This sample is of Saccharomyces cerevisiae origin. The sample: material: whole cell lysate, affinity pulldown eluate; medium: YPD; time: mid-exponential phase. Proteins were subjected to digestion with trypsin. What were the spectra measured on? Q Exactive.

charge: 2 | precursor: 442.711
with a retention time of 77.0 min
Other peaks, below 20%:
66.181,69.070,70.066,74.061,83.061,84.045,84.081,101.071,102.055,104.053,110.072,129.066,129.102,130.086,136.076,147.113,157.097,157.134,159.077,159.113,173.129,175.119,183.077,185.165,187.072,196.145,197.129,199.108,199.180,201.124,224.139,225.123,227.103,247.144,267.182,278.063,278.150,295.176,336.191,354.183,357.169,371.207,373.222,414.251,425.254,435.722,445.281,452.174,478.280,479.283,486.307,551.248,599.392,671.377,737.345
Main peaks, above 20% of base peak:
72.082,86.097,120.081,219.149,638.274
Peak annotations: y1 (175.119); y3 (452.174); y4 (551.248); y5 (638.274); y6 (737.345); b2 (247.144); a2 (219.149); internal C(mmts)Q (278.063); imm. V (72.082); imm. Q-NH3 (84.045); imm. Q (101.071); imm. F (120.081)
First choice: FVSVC(mmts)QR, probability 0.95
PTMs: methylthio (MMTS) blocking on C5; Molecular formula: C37H61N11O10S2; Calculated mass: 883.4044 Da; Bond coverage: 5 of 6; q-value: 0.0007; Protein: RQC trigger complex helicase SLH1 (SLH1, P53327); Protein positions: 1850-1856; Species: Saccharomyces cerevisiae; Observed mass: 883.407 Da